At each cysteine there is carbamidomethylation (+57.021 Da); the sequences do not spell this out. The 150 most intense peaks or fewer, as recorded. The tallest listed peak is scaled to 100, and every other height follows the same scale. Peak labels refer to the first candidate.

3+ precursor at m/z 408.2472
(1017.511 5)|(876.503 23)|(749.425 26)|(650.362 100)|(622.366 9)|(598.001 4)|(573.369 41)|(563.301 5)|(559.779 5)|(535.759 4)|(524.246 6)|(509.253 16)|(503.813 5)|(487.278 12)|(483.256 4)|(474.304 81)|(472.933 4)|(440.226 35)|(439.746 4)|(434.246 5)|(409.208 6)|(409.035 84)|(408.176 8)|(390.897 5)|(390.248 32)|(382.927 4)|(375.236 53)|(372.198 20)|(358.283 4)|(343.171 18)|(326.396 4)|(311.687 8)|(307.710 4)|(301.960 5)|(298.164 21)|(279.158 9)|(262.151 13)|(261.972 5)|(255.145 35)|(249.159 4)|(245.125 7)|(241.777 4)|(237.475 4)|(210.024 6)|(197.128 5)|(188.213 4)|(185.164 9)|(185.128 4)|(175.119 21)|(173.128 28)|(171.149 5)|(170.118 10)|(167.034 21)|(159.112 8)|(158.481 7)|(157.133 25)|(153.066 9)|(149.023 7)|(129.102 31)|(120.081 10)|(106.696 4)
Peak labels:
- 175.12: y1
- 262.15: y2
- 375.24: y3
- 474.30: y4
- 573.37: y5
- 343.17: b3
- 440.23: b4
- 650.36: b6
- 749.43: b7
- 245.13: y2-NH3
- 622.37: a6
Top hit: DARPPLVVISR (high, 99%)
Calculated monoisotopic mass: 1221.7194 Da; Error: +0.3 ppm; Cleavages seen: 7 of 10; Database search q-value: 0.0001; Species: Escherichia coli; Measured neutral mass: 1221.720 Da; Residues whose order the peaks leave open: D1-R3, P5-L6

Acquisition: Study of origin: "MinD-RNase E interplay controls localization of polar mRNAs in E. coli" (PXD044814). Sample species: Escherichia coli. Experimental condition: strain: chi1488 (minicell-producing); material: minicells (cell poles); extract: anti-GFP pull-down of MS2-GFP-bound RNA, on-bead tryptic digest. The digestion used trypsin. MS instrument: Q Exactive Plus. The software merged each recognised isotope cluster into one peak at charge 1.